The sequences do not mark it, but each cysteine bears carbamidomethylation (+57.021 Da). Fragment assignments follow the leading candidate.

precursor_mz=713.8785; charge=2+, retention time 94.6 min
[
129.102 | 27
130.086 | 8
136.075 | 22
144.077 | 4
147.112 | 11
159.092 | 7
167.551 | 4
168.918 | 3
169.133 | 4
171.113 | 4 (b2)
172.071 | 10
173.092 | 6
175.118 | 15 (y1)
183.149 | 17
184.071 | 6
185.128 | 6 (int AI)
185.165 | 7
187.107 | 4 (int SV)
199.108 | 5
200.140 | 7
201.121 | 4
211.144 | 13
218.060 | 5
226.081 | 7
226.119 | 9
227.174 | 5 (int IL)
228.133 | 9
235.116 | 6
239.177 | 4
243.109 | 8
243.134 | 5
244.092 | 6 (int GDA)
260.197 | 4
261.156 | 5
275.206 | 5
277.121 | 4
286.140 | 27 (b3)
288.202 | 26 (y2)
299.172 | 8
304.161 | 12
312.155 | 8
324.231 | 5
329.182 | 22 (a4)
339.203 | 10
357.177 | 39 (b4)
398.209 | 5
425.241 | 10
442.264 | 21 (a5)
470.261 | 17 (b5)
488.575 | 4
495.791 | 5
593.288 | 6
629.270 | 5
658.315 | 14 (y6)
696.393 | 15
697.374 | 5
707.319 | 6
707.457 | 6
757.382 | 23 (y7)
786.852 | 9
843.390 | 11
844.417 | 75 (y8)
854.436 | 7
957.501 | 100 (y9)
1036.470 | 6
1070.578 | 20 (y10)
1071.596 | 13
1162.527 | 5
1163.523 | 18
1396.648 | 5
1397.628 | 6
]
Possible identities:
1. LGDAILSVN[Ammonia-loss]GTDLR [moderate]
Observed mass: 1425.742 Da

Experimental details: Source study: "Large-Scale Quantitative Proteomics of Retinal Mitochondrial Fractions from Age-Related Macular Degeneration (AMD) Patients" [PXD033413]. The analysed material came from Homo sapiens. Proteolytic enzyme: trypsin. Recorded on Orbitrap Fusion Lumos.